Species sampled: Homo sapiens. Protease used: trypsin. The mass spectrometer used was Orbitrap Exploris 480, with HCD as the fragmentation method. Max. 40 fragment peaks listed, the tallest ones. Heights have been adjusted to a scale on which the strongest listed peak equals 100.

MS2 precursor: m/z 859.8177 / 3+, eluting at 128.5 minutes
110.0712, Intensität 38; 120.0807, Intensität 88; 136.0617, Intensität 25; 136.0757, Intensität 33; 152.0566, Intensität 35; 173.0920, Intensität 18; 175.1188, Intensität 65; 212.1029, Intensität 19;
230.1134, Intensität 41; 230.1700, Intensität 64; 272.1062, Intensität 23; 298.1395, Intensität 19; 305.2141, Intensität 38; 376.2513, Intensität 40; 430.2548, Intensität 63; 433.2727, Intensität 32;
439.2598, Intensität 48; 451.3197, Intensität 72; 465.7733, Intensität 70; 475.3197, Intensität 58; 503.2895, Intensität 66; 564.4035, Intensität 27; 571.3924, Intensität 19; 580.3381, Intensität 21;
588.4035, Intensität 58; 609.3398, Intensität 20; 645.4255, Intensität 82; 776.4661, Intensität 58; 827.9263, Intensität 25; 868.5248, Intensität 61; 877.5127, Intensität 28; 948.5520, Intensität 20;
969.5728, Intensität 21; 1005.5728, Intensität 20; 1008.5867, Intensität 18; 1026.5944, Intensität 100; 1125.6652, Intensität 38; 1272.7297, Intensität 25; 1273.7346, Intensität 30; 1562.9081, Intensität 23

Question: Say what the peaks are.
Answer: imm(F) = 120.0807 | internal TA = 173.0920 | y1 = 175.1188 | internal TAG-H2O = 212.1029 | internal TAG = 230.1134 | internal PAE = 298.1395 | cleaved tag = 305.2141 | b1 = 376.2513 | b2 = 475.3197 | y5 = 571.3924 | b3 = 588.4035 | b4 = 645.4255 | b5 = 776.4661 | y8 = 868.5248 | b6 = 877.5127 | b7 = 948.5520 | y9 = 969.5728 | b8 = 1005.5728 | y10-H2O = 1008.5867 | y10 = 1026.5944 | y11 = 1125.6652 | y12 = 1272.7297 | y12 M+1 = 1273.7346

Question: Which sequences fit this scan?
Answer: [+304.2071]-AVIGMTAGATGAFVGTPAEVALIR (99%)